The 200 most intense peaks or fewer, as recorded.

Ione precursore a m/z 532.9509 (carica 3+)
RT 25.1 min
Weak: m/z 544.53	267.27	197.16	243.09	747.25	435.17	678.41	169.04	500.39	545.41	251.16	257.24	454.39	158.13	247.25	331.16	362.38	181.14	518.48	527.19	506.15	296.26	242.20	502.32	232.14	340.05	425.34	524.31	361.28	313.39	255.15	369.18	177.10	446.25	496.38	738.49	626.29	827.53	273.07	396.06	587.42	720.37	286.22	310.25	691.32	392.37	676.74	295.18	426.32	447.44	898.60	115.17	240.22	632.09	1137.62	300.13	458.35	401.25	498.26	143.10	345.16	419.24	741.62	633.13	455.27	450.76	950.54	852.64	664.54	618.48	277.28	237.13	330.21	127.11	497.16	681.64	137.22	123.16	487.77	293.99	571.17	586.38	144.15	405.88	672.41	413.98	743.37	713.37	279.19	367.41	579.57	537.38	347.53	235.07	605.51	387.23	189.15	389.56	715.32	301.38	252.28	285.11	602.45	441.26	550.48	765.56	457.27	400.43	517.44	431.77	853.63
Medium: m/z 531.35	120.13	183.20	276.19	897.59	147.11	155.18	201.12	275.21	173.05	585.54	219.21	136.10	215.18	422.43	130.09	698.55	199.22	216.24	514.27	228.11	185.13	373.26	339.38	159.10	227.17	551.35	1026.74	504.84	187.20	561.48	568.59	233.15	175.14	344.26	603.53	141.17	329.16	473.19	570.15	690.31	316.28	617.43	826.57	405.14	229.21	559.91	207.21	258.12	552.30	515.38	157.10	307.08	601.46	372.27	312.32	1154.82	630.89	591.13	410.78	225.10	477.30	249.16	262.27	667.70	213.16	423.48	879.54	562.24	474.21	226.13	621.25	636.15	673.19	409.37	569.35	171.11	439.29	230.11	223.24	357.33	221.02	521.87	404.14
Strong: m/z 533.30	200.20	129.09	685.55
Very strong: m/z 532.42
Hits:
- NITNQEAQIYFKK (confidence 99%)
Modified residues: none
Chemical formula: C72H113N19O22
Theoretical neutral mass: 1595.8308 Da
Precursor error: +0.1 ppm
Bond coverage: 10 of 12
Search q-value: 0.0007
Protein match: Periplasmic chaperone PpiD (ppiD, P57550)
Neutral mass: 1595.831 Da
Ions assigned: 120.13 immonium F; 129.09 y1-H2O; 136.10 immonium Y; 147.11 y1; 200.20 a2; 275.21 y2; 276.19 y6+++; 301.38 a3; 413.98 y6++; 422.43 y3; 579.57 b10-H2O++; 585.54 y4; 586.38 y4 13C; 685.55 y11++; 698.55 y5; 826.57 y6; 827.53 y6 13C; 897.59 y7; 898.60 y7 13C; 1026.74 y8; 1154.82 y9

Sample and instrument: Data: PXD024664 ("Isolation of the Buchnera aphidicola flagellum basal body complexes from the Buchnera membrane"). Sampled organism(s): Buchnera aphidicola str. APS (Acyrthosiphon pisum). Sample details: strain: APS (symbiont of Acyrthosiphon pisum); material: Buchnera cells isolated from pea aphids; host: Acyrthosiphon pisum line LSR1, 4th instar. Cleavage enzyme: trypsin. Instrument | Orbitrap Fusion. MS2 resolution: low (0.5 m/z tolerance).